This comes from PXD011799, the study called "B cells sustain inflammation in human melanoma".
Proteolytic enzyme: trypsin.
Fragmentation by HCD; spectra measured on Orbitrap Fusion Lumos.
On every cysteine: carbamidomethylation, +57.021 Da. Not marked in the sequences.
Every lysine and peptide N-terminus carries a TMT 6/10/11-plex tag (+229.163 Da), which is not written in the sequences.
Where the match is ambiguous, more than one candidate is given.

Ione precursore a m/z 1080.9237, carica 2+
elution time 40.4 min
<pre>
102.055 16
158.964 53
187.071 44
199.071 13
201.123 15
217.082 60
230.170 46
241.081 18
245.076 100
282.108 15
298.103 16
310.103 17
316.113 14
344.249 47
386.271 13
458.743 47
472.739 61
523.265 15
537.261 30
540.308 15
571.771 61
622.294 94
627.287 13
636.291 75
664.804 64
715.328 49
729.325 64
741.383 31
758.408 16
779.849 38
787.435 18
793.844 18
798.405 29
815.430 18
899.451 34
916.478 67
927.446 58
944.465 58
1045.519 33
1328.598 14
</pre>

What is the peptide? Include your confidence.
RGGGSGGGEES[Phospho]EGEEVDED
P(correct): 0.99

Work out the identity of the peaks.
b_1 386.271, b_7 758.408, b_8 815.430, b_9 944.465, b_9++ 472.739, b_10++ 537.261, y_2-H2O 245.076, b_4-NH3 540.308, b_7-NH3 741.383, b_8-NH3 798.405, b_9-NH3 927.446, b_11-H3PO4++ 571.771, b_12-H3PO4++ 636.291, b_13-H3PO4 1328.598, b_13-H3PO4++ 664.804, b_14-H3PO4++ 729.325, b_15-H3PO4++ 793.844, a_8 787.435, a_9 916.478, internal GE 187.071, internal GEE-H2O 298.103, internal GEE 316.113, imm. E 102.055, whole tag 230.170

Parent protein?
Transcriptional regulator protein Pur-beta (PURB, Q96QR8), residues 294 to 312.

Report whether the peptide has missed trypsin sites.
n = 1; after R1.

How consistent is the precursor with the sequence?
We calculate m/z 1080.9238, so the error is -0.1 ppm.

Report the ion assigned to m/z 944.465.
The signal at m/z 944.465 is annotated b_9: the first 9 residues (RGGGSGGGE), charge 1+.